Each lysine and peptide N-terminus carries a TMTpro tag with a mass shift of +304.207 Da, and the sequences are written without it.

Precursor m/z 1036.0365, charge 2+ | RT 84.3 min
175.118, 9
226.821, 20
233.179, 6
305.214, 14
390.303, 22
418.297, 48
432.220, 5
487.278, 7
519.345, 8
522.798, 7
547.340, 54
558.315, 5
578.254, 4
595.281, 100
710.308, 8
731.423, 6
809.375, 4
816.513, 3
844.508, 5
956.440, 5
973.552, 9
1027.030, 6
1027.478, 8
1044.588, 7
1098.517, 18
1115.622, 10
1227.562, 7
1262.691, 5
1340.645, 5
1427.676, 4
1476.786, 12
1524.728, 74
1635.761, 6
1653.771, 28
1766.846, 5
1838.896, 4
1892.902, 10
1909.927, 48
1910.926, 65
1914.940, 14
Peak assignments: 175.12 [y1] | 305.21 [intact tag] | 390.30 [a1] | 418.30 [b1] | 432.22 [y4] | 519.35 [a2] | 547.34 [b2] | 578.25 [y5-NH3] | 595.28 [y5] | 710.31 [y6] | 731.42 [b4] | 809.38 [y7] | 816.51 [a5] | 844.51 [b5] | 956.44 [y8] | 973.55 [b6] | 1027.03 [parent-H2O^2] | 1027.48 [y9] | 1044.59 [b7] | 1098.52 [y10] | 1115.62 [b8] | 1227.56 [y11] | 1262.69 [b9] | 1340.65 [y12] | 1427.68 [y13] | 1476.79 [b11] | 1524.73 [y14] | 1635.76 [y15-H2O] | 1653.77 [y15]
Sequence: IEPSLEAAFVDYGAER
Reliability: very strong, 99%
Modifications: only the fixed ones
Precursor error: -0.5 ppm
Intensity explained: 72%
Cleavages seen: 13 of 15
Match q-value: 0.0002

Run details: Protein digestion was performed with trypsin. The instrument in this experiment was Orbitrap Fusion Lumos.